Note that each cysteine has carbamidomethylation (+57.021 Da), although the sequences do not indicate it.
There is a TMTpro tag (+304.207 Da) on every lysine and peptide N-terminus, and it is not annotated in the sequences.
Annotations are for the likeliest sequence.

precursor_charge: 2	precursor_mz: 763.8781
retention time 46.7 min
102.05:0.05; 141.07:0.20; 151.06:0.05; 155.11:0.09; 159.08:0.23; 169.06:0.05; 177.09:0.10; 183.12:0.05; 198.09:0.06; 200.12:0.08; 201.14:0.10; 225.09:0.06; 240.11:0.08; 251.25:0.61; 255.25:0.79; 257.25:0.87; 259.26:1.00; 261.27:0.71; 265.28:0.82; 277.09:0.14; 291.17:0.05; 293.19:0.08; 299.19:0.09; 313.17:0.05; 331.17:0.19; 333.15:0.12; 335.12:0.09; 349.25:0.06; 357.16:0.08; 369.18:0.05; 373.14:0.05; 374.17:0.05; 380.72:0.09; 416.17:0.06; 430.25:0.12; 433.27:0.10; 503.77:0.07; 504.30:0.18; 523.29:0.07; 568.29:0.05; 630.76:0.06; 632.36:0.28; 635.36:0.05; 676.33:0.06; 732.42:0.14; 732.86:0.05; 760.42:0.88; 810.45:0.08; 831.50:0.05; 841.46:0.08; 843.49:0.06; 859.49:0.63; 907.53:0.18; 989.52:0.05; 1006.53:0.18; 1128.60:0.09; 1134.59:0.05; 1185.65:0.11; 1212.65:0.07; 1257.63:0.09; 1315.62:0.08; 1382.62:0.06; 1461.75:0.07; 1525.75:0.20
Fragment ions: 102.05: E immonium, 159.08: y2-H2O, 374.17: y5-H2O, 433.27: b1, 504.30: b2, 632.36: b3, 760.42: b4, 831.50: a5, 859.49: b5, 1006.53: b6
What it could be:
- QAQQVM[Oxidation]EGTGAS (high, 98%)
Modifications: oxidation on M6
Chemical formula: C55[13C]7H104N16[15N]2O24S
Calculated mass: 1525.7367 Da
Mass error: +3.2 ppm
Bond coverage: 6 of 11
Precursor neutral mass: 1525.742 Da
Residues whose order the peaks leave open: E7-S12

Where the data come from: Derived from Cricetulus griseus. Recorded for this sample: run type: fraction series; strain: CHO-K1 GS; material: cells; extract: tryptic peptides, high pH reversed-phase fraction; fraction: fraction 1. Peptides were produced with trypsin as the protease. Instrument of acquisition: timsTOF Pro.